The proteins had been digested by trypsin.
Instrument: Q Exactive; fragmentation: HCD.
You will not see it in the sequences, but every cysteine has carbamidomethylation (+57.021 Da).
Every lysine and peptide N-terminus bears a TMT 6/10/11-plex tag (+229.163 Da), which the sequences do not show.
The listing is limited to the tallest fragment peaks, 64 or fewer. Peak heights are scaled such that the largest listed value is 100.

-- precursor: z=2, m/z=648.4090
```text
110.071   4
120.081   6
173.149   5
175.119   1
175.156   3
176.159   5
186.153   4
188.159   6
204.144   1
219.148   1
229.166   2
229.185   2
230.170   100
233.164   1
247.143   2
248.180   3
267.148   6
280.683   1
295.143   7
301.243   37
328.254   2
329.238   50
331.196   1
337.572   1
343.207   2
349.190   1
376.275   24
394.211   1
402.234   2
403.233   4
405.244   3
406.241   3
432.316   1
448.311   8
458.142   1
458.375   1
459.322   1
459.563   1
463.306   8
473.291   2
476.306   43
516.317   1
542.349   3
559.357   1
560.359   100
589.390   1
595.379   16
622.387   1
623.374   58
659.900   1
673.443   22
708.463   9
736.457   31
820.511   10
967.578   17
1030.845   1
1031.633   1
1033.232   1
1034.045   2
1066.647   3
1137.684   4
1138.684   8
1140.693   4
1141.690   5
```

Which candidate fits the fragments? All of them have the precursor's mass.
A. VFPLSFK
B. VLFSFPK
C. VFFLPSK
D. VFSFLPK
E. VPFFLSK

C
The b and y ions that match come to 5 for A, 4 for B, 10 for C, 5 for D and 4 for E.

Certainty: confident, 99%
Fragment assignments: 230.170 [whole tag] | 560.359 [y(3)] | 623.374 [b(3)] | 329.238 [b(1)] | 476.306 [b(2)] | 301.243 [a(1)] | 736.457 [b(4)] | 376.275 [y(1)] | 673.443 [y(4)] | 967.578 [y(6)] | 595.379 [a(3)] | 820.511 [y(5)] | 708.463 [a(4)] | 448.311 [a(2)] | 463.306 [y(2)] | 295.143 [FF internal] | 120.081 [imm F] | 267.148 [FF-CO internal] | 542.349 [y(3)-H2O]